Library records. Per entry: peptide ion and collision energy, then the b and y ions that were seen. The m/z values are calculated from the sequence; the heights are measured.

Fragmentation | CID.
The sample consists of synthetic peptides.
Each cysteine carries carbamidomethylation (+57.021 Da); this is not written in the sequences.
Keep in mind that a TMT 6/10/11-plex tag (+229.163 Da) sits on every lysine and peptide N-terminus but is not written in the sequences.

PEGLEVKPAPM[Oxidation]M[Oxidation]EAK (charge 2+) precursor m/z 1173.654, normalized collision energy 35
376.276  0.048 y1
447.313  0.095 y2
456.266  0.048 b2
626.371  0.048 b4
755.414  0.238 b5
854.482  0.238 b6
946.025  0.095 y13(2+)
950.502  0.048 b13(2+)
967.479  0.143 y6
986.020  0.095 b14(2+)
1135.569  0.476 y8
1211.740  1.000 b7
1379.830  0.381 b9
1492.827  0.190 y9
1591.895  0.048 y10
1891.043  0.095 y13
1899.996  0.048 b13
1971.033  0.048 b14

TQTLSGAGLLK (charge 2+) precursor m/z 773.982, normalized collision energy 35
331.218  0.190 b1
376.276  0.840 y1
459.276  0.210 b2
489.360  0.450 y2
544.847  0.020 y9(2+)
560.324  0.430 b3
602.444  0.250 y3
608.877  0.020 y10(2+)
659.465  0.570 y4
673.408  0.540 b4
730.502  0.260 y5
787.524  0.430 y6
817.462  0.210 b6
874.556  1.000 y7
888.499  0.350 b7
945.520  0.260 b8
987.640  0.380 y8
1058.604  0.480 b9
1088.688  0.340 y9
1171.688  0.470 b10
1216.746  0.270 y10

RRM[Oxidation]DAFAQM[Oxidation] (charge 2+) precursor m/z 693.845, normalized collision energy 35
294.112  0.049 y2
365.149  0.146 y3
386.271  0.073 b1
402.721  0.366 b4(2+)
438.240  0.049 b5(2+)
501.213  0.049 y8(2+)
511.774  0.073 b6(2+)
512.217  0.073 y4
542.372  0.219 b2
547.292  0.171 b7(2+)
583.254  0.561 y5
611.322  1.000 b8(2+)
804.435  0.732 b4
875.472  0.049 b5
1001.418  0.024 y8

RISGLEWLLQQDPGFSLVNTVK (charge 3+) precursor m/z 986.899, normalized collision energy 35
376.276  0.130 y1
386.271  0.010 b1
443.271  0.020 b6(2+)
475.344  0.030 y2
495.313  0.010 y7(2+)
499.355  0.120 b2
536.311  0.020 b7(2+)
568.847  0.020 y8(2+)
576.392  0.050 y3
586.387  0.010 b3
592.853  0.030 b8(2+)
643.409  0.120 b4
645.885  0.050 y10(2+)
649.395  0.040 b9(2+)
690.435  0.120 y4
703.398  0.020 y11(2+)
713.424  0.100 b10(2+)
756.493  0.420 b5
767.427  0.010 y12(2+)
777.454  0.070 b11(2+)
789.503  0.090 y5
831.457  0.020 y13(2+)
834.967  1.000 b12(2+)
883.494  0.040 b13(2+)
885.536  0.050 b6
887.999  0.040 y14(2+)
902.587  0.060 y6
912.004  0.080 b14(2+)
944.541  0.140 y15(2+)
989.619  0.010 y7
1029.055  0.040 b16(2+)
1037.580  0.030 y16(2+)
1071.615  0.030 b7
1085.597  0.070 b17(2+)
1102.102  0.020 y17(2+)
1135.131  0.120 b18(2+)
1136.688  0.050 y8
1158.644  0.040 y18(2+)
1184.699  0.050 b8
1192.152  0.030 b19(2+)
1193.709  0.050 y9
1230.670  0.010 y20(2+)
1242.676  0.060 b20(2+)
1287.213  0.010 y21(2+)
1290.762  0.400 y10
1292.210  0.180 b21(2+)
1297.783  0.050 b9
1405.789  0.050 y11
1425.842  0.020 b10
1533.847  0.020 y12
1553.900  0.010 b11
1661.906  0.010 y13
1668.927  0.090 b12

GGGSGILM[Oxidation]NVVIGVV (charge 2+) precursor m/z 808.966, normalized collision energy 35
387.260  0.333 y4
486.329  0.167 y5
658.372  0.333 b6
699.440  0.167 y7
771.456  0.500 b7
918.492  0.167 b8
1131.603  0.833 b10
1230.671  1.000 b11
1343.755  0.500 b12

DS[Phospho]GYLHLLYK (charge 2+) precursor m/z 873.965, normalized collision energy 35
345.197  0.390 b1
376.276  0.650 y1
451.787  0.030 y5(2+)
491.715  0.030 b6(2+)
508.329  0.010 y6(2+)
512.195  0.110 b2
539.339  0.360 y2
569.217  0.040 b3
589.860  0.030 y7(2+)
604.799  0.050 b8(2+)
618.371  0.030 y8(2+)
652.423  0.470 y3
686.331  0.410 b9(2+)
701.870  0.150 y9(2+)
732.280  0.270 b4
765.507  0.380 y4
845.364  1.000 b5
902.566  0.460 y5
982.423  0.120 b6
1015.650  0.270 y6
1095.507  0.140 b7
1178.714  0.100 y7
1208.591  0.180 b8
1235.735  0.520 y8
1371.655  0.160 b9
1402.733  0.280 y9